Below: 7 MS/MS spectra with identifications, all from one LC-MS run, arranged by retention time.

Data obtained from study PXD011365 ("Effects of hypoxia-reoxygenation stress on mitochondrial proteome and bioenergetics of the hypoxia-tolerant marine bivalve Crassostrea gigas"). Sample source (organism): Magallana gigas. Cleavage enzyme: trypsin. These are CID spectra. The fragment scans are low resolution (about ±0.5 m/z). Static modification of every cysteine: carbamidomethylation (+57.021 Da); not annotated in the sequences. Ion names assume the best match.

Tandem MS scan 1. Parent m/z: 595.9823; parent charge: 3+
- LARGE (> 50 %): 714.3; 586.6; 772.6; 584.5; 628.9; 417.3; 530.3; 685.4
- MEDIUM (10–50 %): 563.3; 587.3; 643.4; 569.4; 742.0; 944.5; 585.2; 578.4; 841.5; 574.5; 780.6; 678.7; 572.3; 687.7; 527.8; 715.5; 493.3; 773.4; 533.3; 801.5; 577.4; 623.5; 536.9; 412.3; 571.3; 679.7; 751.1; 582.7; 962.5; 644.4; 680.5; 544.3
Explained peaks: 417.3 y3; 530.3 y4; 643.4 y5; 714.3 y6; 801.5 y7; 687.7 y14^2; 772.6 y16^2; 412.3 b5; 572.3 b6; 493.3 b12^2; 536.9 b13^2; 628.9 b15^2; 685.4 b16^2; 742.0 b17^2; 527.8 b13-18^2; 563.3 b14-18^2; 644.4 y5 iso1; 715.5 y6 iso1
Peptide: GLAGICNGGGGASAILIER
Probability correct: 0.90
Next best: none in contention
Chemical formula: C74H128N24O25S
Calculated mass: 1784.9203 Da
Intensity explained: 55%
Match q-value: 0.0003
Observed mass: 1784.925 Da

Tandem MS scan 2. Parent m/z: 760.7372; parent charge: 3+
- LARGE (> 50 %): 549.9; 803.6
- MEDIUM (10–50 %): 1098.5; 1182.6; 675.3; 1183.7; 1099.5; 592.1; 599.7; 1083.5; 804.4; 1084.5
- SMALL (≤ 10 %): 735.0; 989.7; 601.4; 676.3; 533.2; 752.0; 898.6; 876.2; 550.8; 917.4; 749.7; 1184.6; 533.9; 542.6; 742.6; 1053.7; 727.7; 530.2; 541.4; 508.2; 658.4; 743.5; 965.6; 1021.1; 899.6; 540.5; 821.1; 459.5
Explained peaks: 601.4 y5; 1098.5 y10; 549.9 y10^2; 599.7 y11^2; 803.6 y15^2; 675.3 b6; 1083.5 b10; 1182.6 b11; 592.1 b11^2; 876.2 b17^2; 989.7 b19^2; 658.4 b6-17; 533.2 b10-18^2; 676.3 b6 iso1; 1084.5 b10 iso1; 1099.5 y10 iso1; 1183.7 b11 iso1
Peptide: VGINYQPPTIVPGDDLAQVQR
Probability correct: 0.90
Next best: none in contention
Chemical formula: C101H162N28O32
Calculated mass: 2279.1910 Da
Intensity explained: 73%
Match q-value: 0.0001
Observed mass: 2279.190 Da

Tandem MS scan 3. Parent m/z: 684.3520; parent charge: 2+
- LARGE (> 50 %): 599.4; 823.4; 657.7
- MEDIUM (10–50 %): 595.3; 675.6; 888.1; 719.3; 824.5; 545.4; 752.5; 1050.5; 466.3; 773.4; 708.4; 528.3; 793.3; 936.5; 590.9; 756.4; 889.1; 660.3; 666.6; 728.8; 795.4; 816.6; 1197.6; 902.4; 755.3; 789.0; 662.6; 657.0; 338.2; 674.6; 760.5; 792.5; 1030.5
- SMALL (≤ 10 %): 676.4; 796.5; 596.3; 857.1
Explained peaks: 338.2 y2; 466.3 y3; 595.3 y4; 708.4 y5; 823.4 y6; 936.5 y7; 1050.5 y8; 1197.6 y9; 599.4 y9^2; 545.4 b5; 660.3 b6; 773.4 b7; 902.4 b8; 1030.5 b9; 528.3 b5-17; 756.4 b7-17; 675.6 parent-18^2; 596.3 y4 iso1; 824.5 y6 iso1
Peptide: AVFNLDIEQYR
Probability correct: 0.99
Next best: none in contention
Chemical formula: C62H94N16O19
Calculated mass: 1366.6881 Da
Intensity explained: 59%
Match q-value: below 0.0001
From protein: Glycerol-3-phosphate dehydrogenase (A0A8W8L148)
Protein positions: 122-132
Organism: Magallana gigas
Observed mass: 1366.689 Da

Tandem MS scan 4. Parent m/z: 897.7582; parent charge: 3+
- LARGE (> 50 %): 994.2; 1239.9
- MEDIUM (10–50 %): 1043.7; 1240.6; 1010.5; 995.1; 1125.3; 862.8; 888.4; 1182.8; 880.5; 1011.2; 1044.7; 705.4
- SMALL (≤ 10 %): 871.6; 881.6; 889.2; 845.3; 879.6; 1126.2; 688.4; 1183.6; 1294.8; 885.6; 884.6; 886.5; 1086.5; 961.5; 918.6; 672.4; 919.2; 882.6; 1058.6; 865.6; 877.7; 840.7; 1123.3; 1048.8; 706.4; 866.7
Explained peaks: 845.3 y15^2; 994.2 y18^2; 1043.7 y19^2; 1125.3 y20^2; 1182.8 y21^2; 1239.9 y22^2; 705.4 b6; 880.5 b16^2; 871.6 b16-18^2; 706.4 b6 iso1
Peptide: NVNDYVPTVYGLGMHVEVTDPEDK
Probability correct: 0.90
Next best: none in contention
Chemical formula: C118H179N29O41S
Calculated mass: 2690.2534 Da
Intensity explained: 50%
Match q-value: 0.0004
Observed mass: 2690.253 Da

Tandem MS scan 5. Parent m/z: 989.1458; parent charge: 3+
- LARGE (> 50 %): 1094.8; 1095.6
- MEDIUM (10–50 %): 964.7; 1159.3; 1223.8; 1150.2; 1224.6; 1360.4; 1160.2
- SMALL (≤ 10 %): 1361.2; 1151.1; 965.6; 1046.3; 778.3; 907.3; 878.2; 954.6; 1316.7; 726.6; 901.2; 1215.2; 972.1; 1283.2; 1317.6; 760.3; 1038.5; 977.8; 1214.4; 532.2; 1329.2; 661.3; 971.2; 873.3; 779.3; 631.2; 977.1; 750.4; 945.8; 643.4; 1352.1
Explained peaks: 750.4 y6; 726.6 y12^2; 964.7 y16^2; 1046.3 y17^2; 1094.8 y18^2; 1159.3 y19^2; 1223.8 y20^2; 1316.7 y21^2; 1360.4 y22^2; 778.3 b6; 1038.5 b8; 1150.2 y19-18^2; 760.3 b6-18; 779.3 b6 iso1
Peptide: FVSWEEPYPTYDPVLYTKPVDEYK
Probability correct: 0.90
Next best: none in contention
Chemical formula: C143H197N27O42
Calculated mass: 2964.4109 Da
Intensity explained: 56%
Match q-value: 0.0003
Observed mass: 2964.416 Da

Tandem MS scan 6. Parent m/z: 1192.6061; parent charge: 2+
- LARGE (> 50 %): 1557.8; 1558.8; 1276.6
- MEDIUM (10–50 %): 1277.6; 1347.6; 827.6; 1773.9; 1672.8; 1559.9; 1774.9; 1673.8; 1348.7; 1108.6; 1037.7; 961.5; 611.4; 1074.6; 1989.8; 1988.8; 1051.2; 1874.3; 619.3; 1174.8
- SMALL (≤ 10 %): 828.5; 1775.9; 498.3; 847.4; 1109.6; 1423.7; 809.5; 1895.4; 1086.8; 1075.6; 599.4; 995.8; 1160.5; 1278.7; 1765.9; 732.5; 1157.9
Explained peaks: 619.3 y5; 732.5 y6; 847.4 y7; 961.5 y8; 1074.6 y9; 1276.6 y11; 1347.6 y12; 1557.8 y14; 1672.8 y15; 1773.9 y16; 1051.2 y19^2; 1086.8 y20^2; 611.4 b6; 827.6 b8; 1037.7 b10; 1108.6 b11; 1423.7 b14; 1765.9 b17; 809.5 b8-18; 828.5 b8 iso1; 1075.6 y9 iso1; 1109.6 b11 iso1; 1277.6 y11 iso1; 1348.7 y12 iso1; 1558.8 y14 iso1; 1673.8 y15 iso1; 1774.9 y16 iso1
Peptide: VLAIDVTDPLASDLNDIEDVEK
Probability correct: 0.99
Next best: none in contention
Chemical formula: C103H170N24O40
Calculated mass: 2383.2006 Da
Intensity explained: 83%
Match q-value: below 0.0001
From protein: Inorganic pyrophosphatase (CGI_10027722, K1Q3F4)
Protein positions: 287-308
Organism: Magallana gigas
Observed mass: 2383.198 Da

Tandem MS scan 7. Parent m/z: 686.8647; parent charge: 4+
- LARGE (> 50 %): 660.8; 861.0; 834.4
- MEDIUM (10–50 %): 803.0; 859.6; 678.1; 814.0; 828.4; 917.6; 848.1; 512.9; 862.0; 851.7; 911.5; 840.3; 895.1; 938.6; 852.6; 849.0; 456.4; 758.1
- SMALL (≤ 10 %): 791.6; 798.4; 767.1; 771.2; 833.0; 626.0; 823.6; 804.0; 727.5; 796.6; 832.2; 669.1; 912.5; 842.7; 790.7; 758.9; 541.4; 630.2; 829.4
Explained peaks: 803.0 y14^2; 859.6 y15^2; 895.1 y16^2; 840.3 y23^3; 851.7 b16^2; 938.6 y17^2 or b9-18
Peptide: ILLLDEATSALDTESEKIVQEALDK
Probability correct: 0.90
Next best: none in contention
Chemical formula: C119H202N28O45
Calculated mass: 2743.4379 Da
Intensity explained: 16%
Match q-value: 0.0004
Observed mass: 2743.430 Da